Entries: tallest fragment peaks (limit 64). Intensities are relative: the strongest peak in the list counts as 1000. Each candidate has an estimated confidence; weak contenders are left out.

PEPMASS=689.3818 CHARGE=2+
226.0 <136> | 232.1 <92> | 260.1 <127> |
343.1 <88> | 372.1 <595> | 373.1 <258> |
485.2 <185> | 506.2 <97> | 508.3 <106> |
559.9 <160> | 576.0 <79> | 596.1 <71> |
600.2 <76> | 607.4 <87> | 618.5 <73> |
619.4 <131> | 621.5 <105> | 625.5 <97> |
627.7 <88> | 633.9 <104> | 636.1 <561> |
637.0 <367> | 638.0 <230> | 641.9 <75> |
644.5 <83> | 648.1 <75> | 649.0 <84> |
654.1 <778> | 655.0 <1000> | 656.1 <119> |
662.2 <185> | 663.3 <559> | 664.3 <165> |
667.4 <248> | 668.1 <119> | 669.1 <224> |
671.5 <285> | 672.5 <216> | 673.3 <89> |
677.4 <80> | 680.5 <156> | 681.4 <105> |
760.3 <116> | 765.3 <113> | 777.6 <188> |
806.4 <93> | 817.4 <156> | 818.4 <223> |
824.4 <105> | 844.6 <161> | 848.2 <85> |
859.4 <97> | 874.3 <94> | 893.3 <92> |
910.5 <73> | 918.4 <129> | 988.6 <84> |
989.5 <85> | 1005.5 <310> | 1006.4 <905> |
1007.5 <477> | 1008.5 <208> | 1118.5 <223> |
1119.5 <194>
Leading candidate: [Carbamidomethyl]-AMLSTGFKIPQK (tentative); alternatively AM[Carbamidomethyl]LSTGFKIPQK (speculative)
Assigned peaks for the leading candidate: 372.1: y3+ | 485.2: y4+ | 760.3: y6+ | 817.4: y7+ | 918.4: y8+ | 1005.5: y9+ | 1118.5: y10+ | 559.9: y10++ | 625.5: y11++ | 260.1: b2+ | 373.1: b3+ | 765.3: b7+ | 893.3: b8+ | 1006.4: b9+ | 600.2: b6-H2O+ | 989.5: b9-NH3+ | 232.1: a2+ | 680.5: parent-H2O++ | 1007.5: b9+ isotope | 1119.5: y10+ isotope

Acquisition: Recorded for this sample: material: liver. Proteins were cut into peptides with trypsin. For these spectra the fragmentation method was CID. Fragments were measured at unit resolution, so match them within 0.5 m/z.